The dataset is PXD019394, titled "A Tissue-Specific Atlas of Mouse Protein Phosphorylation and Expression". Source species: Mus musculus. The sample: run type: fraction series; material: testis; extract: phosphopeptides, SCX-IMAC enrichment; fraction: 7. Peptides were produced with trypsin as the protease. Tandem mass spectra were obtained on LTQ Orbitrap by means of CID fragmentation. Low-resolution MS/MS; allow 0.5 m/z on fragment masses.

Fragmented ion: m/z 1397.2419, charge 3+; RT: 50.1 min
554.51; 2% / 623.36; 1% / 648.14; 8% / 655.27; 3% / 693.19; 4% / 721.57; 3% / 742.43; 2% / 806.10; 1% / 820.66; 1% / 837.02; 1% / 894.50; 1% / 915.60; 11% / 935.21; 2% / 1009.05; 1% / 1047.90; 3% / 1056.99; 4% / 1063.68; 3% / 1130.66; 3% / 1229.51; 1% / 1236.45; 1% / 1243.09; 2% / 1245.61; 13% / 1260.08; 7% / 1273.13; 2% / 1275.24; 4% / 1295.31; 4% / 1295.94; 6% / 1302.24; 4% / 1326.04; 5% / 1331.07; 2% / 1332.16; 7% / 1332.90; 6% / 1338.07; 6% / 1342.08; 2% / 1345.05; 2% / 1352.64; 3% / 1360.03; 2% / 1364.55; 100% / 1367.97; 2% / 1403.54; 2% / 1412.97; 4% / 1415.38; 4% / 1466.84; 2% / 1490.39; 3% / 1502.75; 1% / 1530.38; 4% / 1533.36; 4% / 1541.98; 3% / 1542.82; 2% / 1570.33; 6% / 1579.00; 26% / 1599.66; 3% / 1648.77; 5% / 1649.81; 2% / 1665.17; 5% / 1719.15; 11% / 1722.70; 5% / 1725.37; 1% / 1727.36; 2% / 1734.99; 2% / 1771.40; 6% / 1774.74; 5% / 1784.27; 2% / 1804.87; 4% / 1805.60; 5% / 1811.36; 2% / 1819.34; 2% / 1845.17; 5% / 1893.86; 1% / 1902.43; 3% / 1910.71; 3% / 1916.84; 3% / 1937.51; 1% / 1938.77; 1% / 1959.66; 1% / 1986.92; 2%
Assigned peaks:
648.14 y(5)
1245.61 y(10)
1403.54 y(12)
915.60 y(16)^2
1056.99 y(19)^2
1360.03 y(24)^2
1579.00 y(28)^2
1719.15 y(30)^2
1916.84 y(33)^2
1648.77 b(30)^2
655.27 b(7)-H3PO4
1345.05 b(25)-H3PO4^2
1541.98 b(29)-H3PO4^2
1599.66 b(30)-H3PO4^2
1665.17 b(31)-H3PO4^2
1722.70 b(32)-H3PO4^2
1910.71 b(35)-H3PO4^2
1364.55 precursor-H3PO4^3
First choice: AQSAS(ph)VES(ph)IPEVLEEC(cam)TSPADHSDSASVHDMDYVNPR
Match probability: 60%
Not ruled out: AQS(ph)ASVES(ph)IPEVLEEC(cam)TSPADHSDSASVHDMDYVNPR (confidence 30%); AQSAS(ph)VESIPEVLEEC(cam)TS(ph)PADHSDSASVHDMDYVNPR (confidence 5%)
These differ only in where the modification sits.
Species: Mus musculus | Neutral mass: 4188.704 Da